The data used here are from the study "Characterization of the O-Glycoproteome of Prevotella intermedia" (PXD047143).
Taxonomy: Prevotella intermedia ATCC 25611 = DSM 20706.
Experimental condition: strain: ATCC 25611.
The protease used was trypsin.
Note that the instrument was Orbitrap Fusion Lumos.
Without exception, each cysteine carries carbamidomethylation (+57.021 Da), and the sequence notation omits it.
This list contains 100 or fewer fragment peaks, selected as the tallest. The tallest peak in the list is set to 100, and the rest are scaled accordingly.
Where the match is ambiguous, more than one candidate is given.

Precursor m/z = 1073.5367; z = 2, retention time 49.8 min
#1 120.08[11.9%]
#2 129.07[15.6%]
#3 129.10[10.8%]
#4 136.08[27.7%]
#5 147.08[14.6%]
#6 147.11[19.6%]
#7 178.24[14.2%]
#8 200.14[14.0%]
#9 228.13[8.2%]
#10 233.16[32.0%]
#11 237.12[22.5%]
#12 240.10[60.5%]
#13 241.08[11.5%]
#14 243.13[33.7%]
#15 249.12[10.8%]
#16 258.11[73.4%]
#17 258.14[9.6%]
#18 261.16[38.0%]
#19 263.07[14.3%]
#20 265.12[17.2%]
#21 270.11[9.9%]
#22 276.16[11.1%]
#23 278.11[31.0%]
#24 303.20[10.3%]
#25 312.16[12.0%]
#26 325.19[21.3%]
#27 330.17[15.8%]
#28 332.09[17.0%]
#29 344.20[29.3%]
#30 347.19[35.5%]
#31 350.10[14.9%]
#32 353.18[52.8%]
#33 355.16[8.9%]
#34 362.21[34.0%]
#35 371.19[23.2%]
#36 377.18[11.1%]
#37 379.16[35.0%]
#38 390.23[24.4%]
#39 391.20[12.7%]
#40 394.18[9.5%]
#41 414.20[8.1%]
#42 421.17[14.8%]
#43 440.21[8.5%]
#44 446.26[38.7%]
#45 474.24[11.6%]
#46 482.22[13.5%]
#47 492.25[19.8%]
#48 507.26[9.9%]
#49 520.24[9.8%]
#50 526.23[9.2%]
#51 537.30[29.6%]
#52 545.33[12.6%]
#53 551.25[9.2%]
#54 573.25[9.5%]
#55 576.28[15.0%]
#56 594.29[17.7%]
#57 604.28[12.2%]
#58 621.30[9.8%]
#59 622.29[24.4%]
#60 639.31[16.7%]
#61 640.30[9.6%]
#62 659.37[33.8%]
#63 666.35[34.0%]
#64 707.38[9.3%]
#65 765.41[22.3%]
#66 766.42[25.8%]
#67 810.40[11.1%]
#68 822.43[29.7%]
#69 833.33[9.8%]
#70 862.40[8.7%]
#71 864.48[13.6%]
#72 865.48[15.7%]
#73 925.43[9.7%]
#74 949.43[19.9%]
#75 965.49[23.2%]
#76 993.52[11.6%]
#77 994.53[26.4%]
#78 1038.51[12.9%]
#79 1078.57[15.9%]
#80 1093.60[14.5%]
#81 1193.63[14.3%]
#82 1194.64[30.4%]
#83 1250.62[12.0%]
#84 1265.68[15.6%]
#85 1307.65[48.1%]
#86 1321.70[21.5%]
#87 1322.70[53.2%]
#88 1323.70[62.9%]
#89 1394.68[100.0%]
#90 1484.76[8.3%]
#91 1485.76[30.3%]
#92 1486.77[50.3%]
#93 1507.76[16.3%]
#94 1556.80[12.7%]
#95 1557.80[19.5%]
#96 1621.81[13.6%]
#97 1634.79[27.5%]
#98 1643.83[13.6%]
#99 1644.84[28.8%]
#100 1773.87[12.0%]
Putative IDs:
- LFTYNISGGDIE(me)YNVVAEK | 90%
Modifications: methylation on E12 | Formula: C98H148N22O32 | Theoretical neutral mass: 2145.0630 Da | Bond coverage: 16 of 18 | Neutral mass: 2145.059 Da | Order not shown by the fragments: L1-F2, G9-D10
Annotation:
1394.68 y13+
1307.65 y12+
446.26 y4+
261.16 b2+
347.19 y3+
379.16 int. TYN
362.21 b3+
659.37 y6+
233.16 a2+
822.43 y7+
344.20 b3-H2O+
136.08 imm(Y)
622.29 b5-NH3+
965.49 y8+
492.25 int. TYNI
147.11 y1+
639.31 b5+
1507.76 y14+
1078.57 y9+
330.17 y3-NH3+
421.17 int. E(me)YN
1621.81 y15+
391.20 int. YNI
545.33 y5+
1250.62 y11+
120.08 imm(F)
377.18 int. YNV
276.16 y2+
129.10 y1-H2O+
507.26 b4-H2O+
520.24 int. E(me)YNV
621.30 b5-H2O+
258.14 y2-H2O+
526.23 int. FTYN